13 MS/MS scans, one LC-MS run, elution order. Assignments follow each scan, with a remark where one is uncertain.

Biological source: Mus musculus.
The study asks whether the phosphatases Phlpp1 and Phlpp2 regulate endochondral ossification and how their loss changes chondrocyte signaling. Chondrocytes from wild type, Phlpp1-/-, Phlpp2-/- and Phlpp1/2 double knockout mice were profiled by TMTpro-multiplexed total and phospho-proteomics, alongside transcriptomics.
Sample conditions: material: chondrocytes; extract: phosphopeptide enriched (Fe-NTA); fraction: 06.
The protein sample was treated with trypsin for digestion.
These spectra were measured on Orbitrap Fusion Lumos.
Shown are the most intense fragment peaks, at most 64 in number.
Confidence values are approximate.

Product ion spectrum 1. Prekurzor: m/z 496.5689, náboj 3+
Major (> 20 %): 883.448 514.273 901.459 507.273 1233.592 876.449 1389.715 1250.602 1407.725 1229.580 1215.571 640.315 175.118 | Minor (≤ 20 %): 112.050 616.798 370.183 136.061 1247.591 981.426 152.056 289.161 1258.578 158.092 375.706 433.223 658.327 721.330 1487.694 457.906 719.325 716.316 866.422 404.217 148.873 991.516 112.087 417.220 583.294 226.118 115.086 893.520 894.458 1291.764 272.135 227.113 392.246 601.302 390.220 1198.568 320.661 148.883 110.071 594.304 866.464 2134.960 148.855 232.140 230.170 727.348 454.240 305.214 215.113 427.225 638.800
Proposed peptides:
1) [TMTpro]-SDSRGS[Phospho]PQGGR	99%
Mods: a TMTpro tag on the N-terminus and phosphorylation on S6 | Elemental formula: C49[13C]7H96N19[15N]2O24P | Share of listed intensity explained: 43% | Source protein: F-actin-uncapping protein LRRC16A (Carmil1, Q6EDY6) | Protein positions: 1148-1158 | Protein's organism: Mus musculus | Observed mass: 1486.685 Da | Order not shown by the fragments: none
Ions assigned:
112.09	imm. R-NH3
158.09	y1-NH3
175.12	y1
215.11	y2-NH3
226.12	int PQ
232.14	y2
272.14	y3-NH3
289.16	y3
305.21	tag ion
320.66	y7-H3PO4^2+
375.71	b4^2+
392.25	b1
404.22	b5^2+
417.22	y4
507.27	b2
514.27	y5
583.29	y6-H3PO4
594.30	b3
640.32	y7-H3PO4
876.45	b6-H3PO4
883.45	y9-H3PO4
981.43	y9
1487.69	p

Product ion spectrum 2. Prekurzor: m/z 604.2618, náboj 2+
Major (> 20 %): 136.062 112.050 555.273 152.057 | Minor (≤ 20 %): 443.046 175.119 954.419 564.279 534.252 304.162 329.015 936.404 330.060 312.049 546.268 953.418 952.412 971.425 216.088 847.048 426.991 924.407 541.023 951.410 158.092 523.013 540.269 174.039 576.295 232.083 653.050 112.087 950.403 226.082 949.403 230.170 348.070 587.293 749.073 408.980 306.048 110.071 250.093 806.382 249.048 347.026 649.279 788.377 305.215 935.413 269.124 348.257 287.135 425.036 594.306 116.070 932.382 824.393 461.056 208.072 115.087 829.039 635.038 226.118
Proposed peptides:
1) [TMTpro]-S[Phospho]SDTEER	60%
2) [TMTpro]-SS[Phospho]DTEER	35%
The peaks do not settle the modification site.
Source protein: NEDD4-binding protein 1 (N4bp1, Q6A037) | Protein positions: 286-292 | Protein's organism: Mus musculus | Observed mass: 1206.509 Da
Ions assigned, assuming the first:
112.09	imm. R-NH3
158.09	y1-NH3
175.12	y1
287.14	y2-NH3
304.16	y2
305.22	tag ion
534.25	y4
555.27	p-H3PO4^2+
576.30	b3-H3PO4
649.28	y5
806.38	b5-H3PO4
935.41	b6-H3PO4

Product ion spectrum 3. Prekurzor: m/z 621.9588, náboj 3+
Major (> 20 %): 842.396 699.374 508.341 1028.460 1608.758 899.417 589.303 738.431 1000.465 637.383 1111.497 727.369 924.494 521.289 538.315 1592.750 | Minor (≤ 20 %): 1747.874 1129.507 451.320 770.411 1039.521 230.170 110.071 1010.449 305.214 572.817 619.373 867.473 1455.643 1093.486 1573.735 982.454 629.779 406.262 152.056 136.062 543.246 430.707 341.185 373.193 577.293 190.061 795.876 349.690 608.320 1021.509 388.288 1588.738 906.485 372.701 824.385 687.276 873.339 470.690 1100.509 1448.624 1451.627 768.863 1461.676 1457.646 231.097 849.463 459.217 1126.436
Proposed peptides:
1) [TMTpro]-TDS[Phospho]HDGETEGK[TMTpro]	99%
Mods: a TMTpro tag on the N-terminus, phosphorylation on S3 and a TMTpro tag on K11 | Elemental formula: C61[13C]14H121N16[15N]4O32P | Share of listed intensity explained: 57% | Source protein: Docking protein 1 (Dok1, P97465) | Protein positions: 267-277 | Protein's organism: Mus musculus | Observed mass: 1862.855 Da | Order not shown by the fragments: S3-H4
Ions assigned:
110.07	imm. H
231.10	int ET
305.21	tag ion
406.26	b1
451.32	y1
470.69	b5^2+
508.34	y2
521.29	b2
589.30	p-H3PO4^3+
619.37	y3-H2O
629.78	b9-H3PO4^2+
637.38	y3
727.37	b4-H3PO4
738.43	y4
842.40	b5-H3PO4
849.46	y5-H2O
867.47	y5
899.42	b6-H3PO4
906.49	y6-H2O
924.49	y6
1021.51	y7-H2O
1028.46	b7-H3PO4
1039.52	y7
1126.44	b7
1129.51	b8-H3PO4

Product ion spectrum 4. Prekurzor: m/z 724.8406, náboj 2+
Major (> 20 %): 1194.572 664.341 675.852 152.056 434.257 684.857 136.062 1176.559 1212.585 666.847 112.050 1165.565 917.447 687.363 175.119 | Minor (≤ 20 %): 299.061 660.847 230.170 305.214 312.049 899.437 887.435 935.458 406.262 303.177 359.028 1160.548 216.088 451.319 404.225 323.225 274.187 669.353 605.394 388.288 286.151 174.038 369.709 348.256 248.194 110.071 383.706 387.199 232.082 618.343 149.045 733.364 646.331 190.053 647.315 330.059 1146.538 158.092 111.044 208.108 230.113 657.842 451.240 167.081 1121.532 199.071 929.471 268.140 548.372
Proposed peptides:
1) [TMTpro]-EPSS[Phospho]PYTQR	99%
Mods: a TMTpro tag on the N-terminus and phosphorylation on S4 | Elemental formula: C53[13C]7H95N14[15N]2O23P | Share of listed intensity explained: 34% | Source protein: Terminal nucleotidyltransferase 4A (Tent4a, Q6PB75) | Protein positions: 577-585 | Protein's organism: Mus musculus | Observed mass: 1447.667 Da | Order not shown by the fragments: P2-S3, P5-Y6
Ions assigned:
158.09	y1-NH3
175.12	y1
286.15	y2-NH3
303.18	y2
305.21	tag ion
387.20	y3-NH3
404.23	y3
406.26	a1
434.26	b1
618.34	b3
646.33	y5-H2O
647.32	y5-NH3
664.34	y5
675.85	p-H3PO4^2+
687.36	b4-H3PO4
733.36	y6-H3PO4
917.45	y8-H3PO4

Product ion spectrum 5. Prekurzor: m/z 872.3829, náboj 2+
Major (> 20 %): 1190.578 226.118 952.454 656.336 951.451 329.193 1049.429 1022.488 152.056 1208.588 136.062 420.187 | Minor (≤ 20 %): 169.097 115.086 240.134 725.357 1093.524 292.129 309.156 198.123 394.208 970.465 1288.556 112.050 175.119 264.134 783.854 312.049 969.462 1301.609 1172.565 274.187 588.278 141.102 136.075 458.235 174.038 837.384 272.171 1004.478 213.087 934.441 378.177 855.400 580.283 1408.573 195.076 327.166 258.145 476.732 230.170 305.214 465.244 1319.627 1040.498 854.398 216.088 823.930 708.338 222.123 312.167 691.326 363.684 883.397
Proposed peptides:
1) [Acetyl]-STPQPAAPES[Phospho]PTEGPR	99%
Mods: acetylation on the N-terminus and phosphorylation on S10 | Elemental formula: C70H111N20O30P | Share of listed intensity explained: 60% | Source protein: LBH domain containing 2 (Lbhd2, G3UW55) | Protein positions: 2-17 | Protein's organism: Mus musculus | Observed mass: 1742.751 Da | Order not shown by the fragments: S1-Q4, P5-A7, P8-S10, P11-T12
Ions assigned:
141.10	int PA-CO
169.10	int PA
175.12	y1
198.12	int PQ-CO
213.09	b2-H2O
226.12	int PQ
240.13	int PAA
272.17	y2
309.16	int TPQ-H2O
312.17	y3-NH3
327.17	int TPQ
329.19	y3
394.21	int PQPA
458.24	y4
465.24	int PQPAA
656.34	y6
725.36	y7-H3PO4
854.40	y8-H3PO4
951.45	y9-H3PO4
1022.49	y10-H3PO4
1049.43	y9
1093.52	y11-H3PO4
1190.58	y12-H3PO4
1288.56	y12

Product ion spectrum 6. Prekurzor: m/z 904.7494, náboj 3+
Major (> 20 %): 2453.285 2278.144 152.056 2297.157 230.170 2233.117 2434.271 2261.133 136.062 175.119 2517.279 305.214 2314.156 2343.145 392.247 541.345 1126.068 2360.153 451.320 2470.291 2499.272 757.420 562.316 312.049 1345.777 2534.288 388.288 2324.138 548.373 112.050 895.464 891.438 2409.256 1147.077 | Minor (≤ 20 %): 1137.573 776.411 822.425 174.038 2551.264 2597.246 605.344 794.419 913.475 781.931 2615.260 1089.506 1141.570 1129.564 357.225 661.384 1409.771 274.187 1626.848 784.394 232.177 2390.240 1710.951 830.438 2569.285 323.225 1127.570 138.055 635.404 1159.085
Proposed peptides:
1) [TMTpro]-STS[Phospho]VDDTDK[TMTpro]SS[Phospho]SEAIM[Oxidation]VR	20%
2) [TMTpro]-STS[Phospho]VDDTDK[TMTpro]SSS[Phospho]EAIM[Oxidation]VR	20%
3) [TMTpro]-STS[Phospho]VDDTDK[TMTpro]S[Phospho]SSEAIM[Oxidation]VR	15%
4) [TMTpro]-ST[Phospho]SVDDTDK[TMTpro]SS[Phospho]SEAIM[Oxidation]VR	10%
The peaks do not settle the modification site.
Observed mass: 2711.226 Da
Ions assigned, assuming the first:
175.12	y1
274.19	y2
305.21	tag ion
357.23	y3-CH4SO
392.25	b1
541.35	y5-CH4SO
562.32	b3-H3PO4
605.34	y5
661.38	b4-H3PO4
757.42	y7-CH4SO
776.41	b5-H3PO4
891.44	b6-H3PO4
1409.77	y10-H3PO4
1626.85	b10-H3PO4

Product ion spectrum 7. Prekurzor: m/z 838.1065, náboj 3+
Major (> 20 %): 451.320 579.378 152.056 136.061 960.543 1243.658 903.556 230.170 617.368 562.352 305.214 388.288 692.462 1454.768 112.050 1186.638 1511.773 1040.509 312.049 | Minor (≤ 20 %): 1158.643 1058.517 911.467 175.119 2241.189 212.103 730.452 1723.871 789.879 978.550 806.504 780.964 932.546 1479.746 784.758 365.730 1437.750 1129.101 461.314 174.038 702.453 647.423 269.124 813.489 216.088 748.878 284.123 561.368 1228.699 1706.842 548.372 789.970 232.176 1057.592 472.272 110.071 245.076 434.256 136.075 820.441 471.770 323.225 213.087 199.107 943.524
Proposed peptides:
1) [TMTpro]-RSS[Phospho]ITEPEGPNGPNIQK[TMTpro]	55%
2) [TMTpro]-RS[Phospho]SITEPEGPNGPNIQK[TMTpro]	40%
The peaks do not settle the modification site.
Observed mass: 2511.298 Da
Ions assigned, assuming the first:
212.10	int PN
269.12	int GPN
284.12	int PEG
305.21	tag ion
365.73	b4-H3PO4^2+
451.32	y1
461.31	b1
561.37	y2-H2O
562.35	y2-NH3
579.38	y2
617.37	b3-H3PO4
692.46	y3
730.45	b4-H3PO4
806.50	y4
903.56	y5
911.47	b5-H2O
960.54	b6-H3PO4
1040.51	b6-H2O
1057.59	b7-H3PO4
1058.52	b6
1186.64	b8-H3PO4
1228.70	y9
1243.66	b9-H3PO4
1511.77	b12-H3PO4

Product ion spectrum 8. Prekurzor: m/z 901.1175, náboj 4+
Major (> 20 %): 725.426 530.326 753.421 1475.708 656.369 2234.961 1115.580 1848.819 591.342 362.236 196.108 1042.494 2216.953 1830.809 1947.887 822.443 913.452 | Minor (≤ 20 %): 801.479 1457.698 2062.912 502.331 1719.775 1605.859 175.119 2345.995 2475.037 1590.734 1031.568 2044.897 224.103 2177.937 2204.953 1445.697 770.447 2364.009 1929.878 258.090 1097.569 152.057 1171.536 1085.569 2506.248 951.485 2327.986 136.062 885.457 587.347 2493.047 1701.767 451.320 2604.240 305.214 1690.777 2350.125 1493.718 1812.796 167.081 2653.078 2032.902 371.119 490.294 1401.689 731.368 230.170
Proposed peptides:
1) [TMTpro]-GPAGS[Phospho]PC[Carbamidomethyl]EEGDDVEEDGTSDLRDEAS[Phospho]SVTR	40%
2) [TMTpro]-GPAGS[Phospho]PC[Carbamidomethyl]EEGDDVEEDGTSDLRDEASS[Phospho]VTR	35%
3) [TMTpro]-GPAGS[Phospho]PC[Carbamidomethyl]EEGDDVEEDGTSDLRDEASSVT[Phospho]R	20%
The peaks do not settle the modification site.
Source protein: Zinc finger CCCH domain-containing protein 18 (Zc3h18, Q0P678) | Protein positions: 88-117 | Protein's organism: Mus musculus | Observed mass: 3600.441 Da
Ions assigned, assuming the first:
175.12	y1
258.09	int PC[Carbamidomethyl]
305.21	tag ion
362.24	b1
502.33	a3
530.33	b3
587.35	b4
656.37	b5-H3PO4
731.37	y7-H3PO4
753.42	b6-H3PO4
913.45	b7-H3PO4
1042.49	b8-H3PO4
1115.58	y10-H3PO4
1171.54	b9-H3PO4
1475.71	y14-H3PO4
1590.73	y15-H3PO4
1719.78	y16-H3PO4
1848.82	y17-H3PO4
1947.89	y18-H3PO4
2062.91	y19-H3PO4
2177.94	y20-H3PO4
2234.96	y21-H3PO4
2364.01	y22-H3PO4
2493.05	y23-H3PO4
2653.08	y24-H3PO4

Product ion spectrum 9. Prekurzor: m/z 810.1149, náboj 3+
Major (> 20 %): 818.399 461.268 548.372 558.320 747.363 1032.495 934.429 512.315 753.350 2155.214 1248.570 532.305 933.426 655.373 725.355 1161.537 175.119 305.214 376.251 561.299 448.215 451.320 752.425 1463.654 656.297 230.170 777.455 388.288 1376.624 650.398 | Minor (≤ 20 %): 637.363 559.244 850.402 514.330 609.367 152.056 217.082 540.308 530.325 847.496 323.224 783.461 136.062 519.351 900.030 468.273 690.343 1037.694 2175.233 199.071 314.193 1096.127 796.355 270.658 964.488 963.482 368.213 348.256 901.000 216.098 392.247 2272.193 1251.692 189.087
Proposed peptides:
1) [TMTpro]-ASS[Phospho]PSLFSTEGK[TMTpro]PK[TMTpro]	80%
2) [TMTpro]-AS[Phospho]SPSLFSTEGK[TMTpro]PK[TMTpro]	10%
The peaks do not settle the modification site.
Source protein: SH3 domain-containing kinase-binding protein 1 (Sh3kbp1, Q8R550) | Protein positions: 629-642 | Protein's organism: Mus musculus | Observed mass: 2427.323 Da
Ions assigned, assuming the first:
305.21	tag ion
348.26	a1
376.25	b1
451.32	y1
519.35	y4^2+
532.31	b3-H3PO4
548.37	y2
777.46	p-H3PO4^3+
796.36	b5-H2O
900.03	y11^2+
1037.69	y4

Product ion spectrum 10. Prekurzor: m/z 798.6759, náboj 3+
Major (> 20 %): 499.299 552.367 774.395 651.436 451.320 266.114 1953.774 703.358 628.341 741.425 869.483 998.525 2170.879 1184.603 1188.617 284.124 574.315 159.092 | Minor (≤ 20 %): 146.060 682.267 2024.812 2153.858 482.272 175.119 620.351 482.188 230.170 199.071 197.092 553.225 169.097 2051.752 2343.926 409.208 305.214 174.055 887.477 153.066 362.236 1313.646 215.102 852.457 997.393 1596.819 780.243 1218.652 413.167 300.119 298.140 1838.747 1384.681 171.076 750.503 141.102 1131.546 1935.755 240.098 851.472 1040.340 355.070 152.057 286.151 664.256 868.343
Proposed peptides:
1) [Acetyl]-ATS[Phospho]EPAESDAEWEQLEPVQR	60%
2) [Acetyl]-ATSEPAES[Phospho]DAEWEQLEPVQR	35%
The peaks do not settle the modification site.
Source protein: Zinc finger protein 37 (Zfp37, Q6P3Z4) | Protein positions: 2-21 | Protein's organism: Mus musculus | Observed mass: 2393.006 Da
Ions assigned, assuming the first:
159.09	imm. W
175.12	y1
197.09	b2-H2O
215.10	b2
284.12	b3-H3PO4
286.15	y2-NH3
298.14	int EPA
413.17	b4-H3PO4
482.27	y4-NH3
499.30	y4
628.34	y5
741.43	y6
851.47	y7-H2O
852.46	y7-NH3
869.48	y7
998.53	y8
1184.60	y9
1313.65	y10
1384.68	y11

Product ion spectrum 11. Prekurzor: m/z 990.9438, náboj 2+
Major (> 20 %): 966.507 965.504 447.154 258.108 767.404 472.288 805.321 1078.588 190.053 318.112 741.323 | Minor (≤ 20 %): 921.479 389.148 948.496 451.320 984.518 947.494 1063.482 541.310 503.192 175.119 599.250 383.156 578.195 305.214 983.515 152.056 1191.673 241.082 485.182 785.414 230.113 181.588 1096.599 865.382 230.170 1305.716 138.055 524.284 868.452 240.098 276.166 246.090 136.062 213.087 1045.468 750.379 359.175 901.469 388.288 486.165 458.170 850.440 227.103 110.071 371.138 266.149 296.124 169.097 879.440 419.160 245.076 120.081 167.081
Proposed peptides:
1) [Acetyl]-M[Oxidation]QEMNLLPTPES[Phospho]PVTR	99%
Mods: acetylation on the N-terminus, oxidation on M1 and phosphorylation on S12 | Elemental formula: C80H134N21O31PS2 | Share of listed intensity explained: 73% | Source protein: 26S proteasome regulatory subunit 6A (Psmc3, O88685) | Protein positions: 1-16 | Protein's organism: Mus musculus | Observed mass: 1979.873 Da | Order not shown by the fragments: N5-L6, P8-T9, P10-S12, P13-V14
Ions assigned:
175.12	y1
190.05	b1
227.10	int PE
230.11	int QE-CO
240.10	int QE-H2O
246.09	int MN
258.11	int QE
276.17	y2
318.11	b2
359.18	int MNL
371.14	int QEM-H2O
383.16	b3-CH4SO
389.15	int QEM
419.16	a3
447.15	b3
472.29	y4
503.19	int QEMN
541.31	y5-H3PO4
578.20	b4
741.32	b6-CH4SO
767.40	y7-H3PO4
805.32	b6
865.38	y7
868.45	y8-H3PO4
965.50	y9-H3PO4
966.51	y9-H3PO4 isotope
1045.47	y9-H2O
1063.48	y9
1078.59	y10-H3PO4
1191.67	y11-H3PO4
1305.72	y12-H3PO4

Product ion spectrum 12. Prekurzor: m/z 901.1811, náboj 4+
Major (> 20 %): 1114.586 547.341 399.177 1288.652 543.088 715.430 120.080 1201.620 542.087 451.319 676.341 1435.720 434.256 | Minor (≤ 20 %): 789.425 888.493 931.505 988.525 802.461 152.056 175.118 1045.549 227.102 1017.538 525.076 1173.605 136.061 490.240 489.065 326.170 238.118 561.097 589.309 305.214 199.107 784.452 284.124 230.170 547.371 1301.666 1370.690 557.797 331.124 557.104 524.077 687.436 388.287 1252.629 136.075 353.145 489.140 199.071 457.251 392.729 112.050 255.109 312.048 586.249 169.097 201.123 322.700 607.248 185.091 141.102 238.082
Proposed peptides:
1) [TMTpro]-ELPASEGGAGQS[Phospho]PADSGASLFSSPEVLSVWER	75%
2) [TMTpro]-ELPASEGGAGQSPADS[Phospho]GASLFSSPEVLSVWER	10%
3) [TMTpro]-ELPASEGGAGQSPADSGAS[Phospho]LFSSPEVLSVWER	10%
The peaks do not settle the modification site.
Source protein: Rab11 family-interacting protein 5 (Rab11fip5, Q6ZQ33) | Protein positions: 781-812 | Protein's organism: Mus musculus | Observed mass: 3600.695 Da
Ions assigned, assuming the first:
120.08	imm. F
141.10	int PA-CO
169.10	int PA
175.12	y1
185.09	int SP
199.11	int PE-CO
201.12	int SL
227.10	int PE
284.12	int PAD
305.21	tag ion
326.17	int PEV
331.12	int SEGG
434.26	b1
490.24	y3
547.34	b2
557.80	y9^2+
589.31	y4
676.34	y5
687.44	a4
715.43	b4
784.45	b5-H2O
789.43	y6
802.46	b5
888.49	y7
931.51	b6
988.53	b7
1017.54	y8
1045.55	b8
1114.59	y9
1173.61	b10
1201.62	y10
1288.65	y11
1301.67	b11
1370.69	b12-H3PO4
1435.72	y12

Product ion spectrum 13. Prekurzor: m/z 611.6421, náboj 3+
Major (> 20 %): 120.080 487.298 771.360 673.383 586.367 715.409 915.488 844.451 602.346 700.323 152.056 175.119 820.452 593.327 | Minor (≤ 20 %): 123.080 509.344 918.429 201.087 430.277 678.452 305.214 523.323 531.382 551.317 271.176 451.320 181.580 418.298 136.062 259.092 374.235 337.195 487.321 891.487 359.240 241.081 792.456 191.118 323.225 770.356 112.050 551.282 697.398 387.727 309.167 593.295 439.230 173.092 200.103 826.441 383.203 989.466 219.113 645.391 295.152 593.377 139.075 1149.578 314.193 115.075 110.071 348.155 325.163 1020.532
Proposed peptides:
1) [TMTpro]-S[Phospho]LDAFAEEVGAALR	99%
Mods: a TMTpro tag on the N-terminus and phosphorylation on S1 | Elemental formula: C71[13C]7H127N18[15N]2O28P | Share of listed intensity explained: 72% | Source protein: 18S rRNA aminocarboxypropyltransferase (Tsr3, Q5HZH2) | Protein positions: 24-37 | Protein's organism: Mus musculus | Observed mass: 1831.904 Da | Order not shown by the fragments: S1-D3, A12-L13
Ions assigned:
120.08	imm. F
173.09	int AE-CO
175.12	y1
191.12	int AF-CO
200.10	int GAA
201.09	int AE
219.11	int AF
241.08	int EE-H2O
259.09	int EE
271.18	y2-NH3
305.21	tag ion
348.16	int FAE
359.24	y3
430.28	y4
487.30	y5
487.32	b2-H3PO4
586.37	y6
602.35	b3-H3PO4
673.38	b4-H3PO4
697.40	y7-H2O
700.32	b3
715.41	y7
771.36	b4
820.45	b5-H3PO4
826.44	y8-H2O
844.45	y8
891.49	b6-H3PO4
915.49	y9
918.43	b5
989.47	b6
1020.53	b7-H3PO4
1149.58	b8-H3PO4